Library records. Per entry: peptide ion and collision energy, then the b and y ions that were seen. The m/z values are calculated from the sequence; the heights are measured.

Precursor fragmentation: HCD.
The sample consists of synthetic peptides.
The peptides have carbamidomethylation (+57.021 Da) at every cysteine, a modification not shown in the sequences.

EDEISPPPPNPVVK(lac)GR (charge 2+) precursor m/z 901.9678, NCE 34
```
175.119(4785) y1+
232.140(536) y2+
245.077(2025) b2+
374.119(2627) b3+
432.257(870) y3+
469.775(1016) y8++
518.301(10000) y9++
566.827(6279) y10++
615.354(7520) y11++
727.446(2134) y6+
841.489(806) y7+
938.542(2864) y8+
1035.595(6758) y9+
1132.647(6865) y10+
1229.700(8892) y11+
1316.732(3638) y12+
```

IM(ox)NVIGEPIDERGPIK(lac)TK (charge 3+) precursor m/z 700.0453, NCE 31
```
147.113(6162) y1+
248.160(1252) y2+
261.127(5771) b2+
375.170(4009) b3+
448.277(2710) y3+
474.238(4207) b4+
500.793(1836) y8++
614.848(389) y10++
644.344(756) b6+
658.413(61) y5+
663.375(5977) y11++
692.350(6025) b12++
715.435(157) y6+
727.896(1825) y12++
756.407(10000) y13++
769.388(660) b14++
812.949(5146) y14++
825.930(376) b15++
862.483(1761) y15++
870.439(53) b8+
871.536(1031) y7+
919.505(4138) y16++
993.022(250) y17++
1000.579(1194) y8+
1115.605(353) y9+
1325.742(2144) y11+
1383.694(92) b12+
1454.785(89) y12+
1511.806(279) y13+
1624.891(528) y14+
```

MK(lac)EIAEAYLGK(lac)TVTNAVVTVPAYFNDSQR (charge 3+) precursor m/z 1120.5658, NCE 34
```
175.119(978) y1+
332.164(2079) b2+
390.210(1071) y3+
461.206(2230) b3+
574.291(1030) b4+
619.279(343) y5+
645.328(492) b5+
766.348(421) y6+
774.370(798) b6+
845.407(617) b7+
929.411(540) y7+
932.972(345) b16++
1008.471(814) b8+
1091.561(237) y19++
1097.501(10000) y9+
1178.576(303) b10+
1196.569(1207) y10+
1297.617(2043) y11+
1396.686(1654) y12+
1495.754(654) y13+
```

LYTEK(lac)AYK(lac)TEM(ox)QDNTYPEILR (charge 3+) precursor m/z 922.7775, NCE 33
```
175.119(5522) y1+
277.155(1323) b2+
288.203(2324) y2+
401.287(934) y3+
507.245(714) b4+
627.382(10000) y5+
790.446(4094) y6+
891.493(2200) y7+
1005.536(3093) y8+
1120.563(2900) y9+
1248.622(1639) y10+
1395.657(1125) y11+
1524.700(712) y12+
```

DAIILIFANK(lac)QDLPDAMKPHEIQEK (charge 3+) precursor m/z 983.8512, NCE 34
```
147.113(409) y1+
187.071(2137) b2+
276.155(306) y2+
300.155(10000) b3+
404.214(454) y3+
413.239(6509) b4+
517.298(952) y4+
526.324(2478) b5+
639.408(349) b6+
646.341(949) y5+
711.856(618) y12++
768.398(568) y13++
783.400(563) y6+
870.464(204) b15++
880.452(6338) y7+
889.941(213) y15++
1008.547(1027) y8+
1047.020(405) y17++
1082.539(465) y18++
1139.588(479) y9+
1156.073(606) y19++
1210.625(1335) y10+
1212.615(621) y20++
1325.652(437) y11+
1422.705(4712) y12+
1535.789(1116) y13+
1650.816(731) y14+
1778.874(294) y15+
```

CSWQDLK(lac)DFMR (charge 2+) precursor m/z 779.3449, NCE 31
```
175.119(2832) y1+
306.159(1228) y2+
453.228(4336) y3+
498.745(44) y7++
562.774(268) y8++
568.255(4504) y4+
655.814(229) y9++
699.330(34) y10++
768.371(4978) y5+
881.455(5171) y6+
996.482(10000) y7+
1124.541(6768) y8+
1310.620(3357) y9+
1397.652(1119) y10+
```

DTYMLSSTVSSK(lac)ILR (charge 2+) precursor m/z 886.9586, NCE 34
```
175.119(3533) y1+
217.082(1361) b2+
288.203(1194) y2+
380.145(5259) b3+
401.287(659) y3+
511.186(1351) b4+
601.403(720) y4+
624.270(278) b5+
688.435(1165) y5+
711.302(391) b6+
775.467(3862) y6+
874.536(2515) y7+
975.583(2734) y8+
1062.615(4668) y9+
1149.647(10000) y10+
1262.731(4685) y11+
1393.772(1724) y12+
```

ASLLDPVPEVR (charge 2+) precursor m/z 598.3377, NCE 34
```
159.076(237) b2+
175.119(529) y1+
272.160(964) b3+
274.187(810) y2+
348.706(187) y6++
385.245(198) b4+
403.230(46) y3+
406.219(56) y7++
500.271(1542) b5+
500.283(1542) y4+
599.351(217) y5+
696.393(10000) b7+
696.404(10000) y6+
811.431(2563) y7+
924.515(1042) y8+
1037.599(140) y9+
```

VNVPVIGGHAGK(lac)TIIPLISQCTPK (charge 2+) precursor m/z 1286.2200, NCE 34
```
147.113(2494) y1+
214.119(10000) b2+
244.166(8389) y2+
313.187(3579) b3+
345.213(2163) y3+
410.240(2502) b4+
509.308(1145) b5+
622.392(1431) b6+
720.334(646) y6+
736.435(536) b8+
833.419(1351) y7+
873.494(1826) b9+
944.531(1479) b10+
946.503(1843) y8+
1001.553(801) b11+
1114.117(466) b21++
1201.669(1367) b12+
1302.716(768) b13+
1415.801(1043) b14+
1528.885(2200) b15+
```

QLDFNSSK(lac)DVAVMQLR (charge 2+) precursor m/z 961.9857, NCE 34
```
175.119(5518) y1+
242.150(2230) b2+
288.203(2303) y2+
357.177(2996) b3+
416.262(3418) y3+
504.245(626) b4+
547.302(9561) y4+
646.370(4675) y5+
705.320(511) b6+
717.408(9058) y6+
816.476(8193) y7+
931.503(8945) y8+
1131.619(5098) y9+
1218.651(7915) y10+
1305.683(10000) y11+
1419.726(6274) y12+
1566.794(3169) y13+
1681.821(4089) y14+
```

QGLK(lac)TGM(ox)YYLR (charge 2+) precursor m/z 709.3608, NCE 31
```
175.119(10000) y1+
186.087(2286) b2+
288.203(988) y2+
299.171(4495) b3+
329.182(579) b6++
451.266(1071) y3+
460.221(82) y7++
484.231(256) b8++
499.287(565) b4+
560.279(1967) y8++
614.330(1729) y4+
616.821(303) y9++
622.305(1141) b10++
657.357(49) b6+
761.365(406) y5+
818.387(3792) y6+
919.434(6499) y7+
1119.550(2274) y8+
1232.634(58) y9+
1289.656(298) y10+
```

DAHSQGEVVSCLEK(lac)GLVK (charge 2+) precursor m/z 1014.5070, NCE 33
```
147.113(2308) y1+
187.071(548) b2+
246.181(2472) y2+
324.130(10000) b3+
359.265(778) y3+
411.162(3428) b4+
416.287(3210) y4+
539.221(2878) b5+
596.242(1339) b6+
616.403(3450) y5+
725.285(4526) b7+
745.445(1573) y6+
824.353(4604) b8+
858.529(793) y7+
923.422(2620) b9+
1010.454(580) b10+
1489.793(897) y13+
```

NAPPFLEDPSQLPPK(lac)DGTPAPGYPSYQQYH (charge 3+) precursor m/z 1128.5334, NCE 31
```
283.140(2257) b3+
319.140(1470) y2+
380.193(233) b4+
447.199(1506) y3+
461.706(3157) y7++
543.238(425) y8++
575.257(1320) y4+
620.275(10000) y10++
640.345(4409) b6+
704.320(1553) y12++
738.321(642) y5+
769.388(1606) b7+
825.353(1115) y6+
852.436(99) b15++
884.415(386) b8+
922.405(9604) y7+
940.926(120) y16++
989.453(579) y17++
1037.510(332) b19++
1037.979(9341) y18++
1085.469(632) y8+
1094.521(1063) y19++
1121.555(327) b21++
1239.543(7798) y10+
1309.642(4775) b12+
1372.627(88) y24++
1406.695(673) b13+
1407.633(4993) y12+
1508.680(90) y13+
1565.702(175) y14+
1614.762(213) b29++
1680.729(164) y15+
1818.891(265) b16+
1976.960(229) b18+
1977.898(120) y17+
```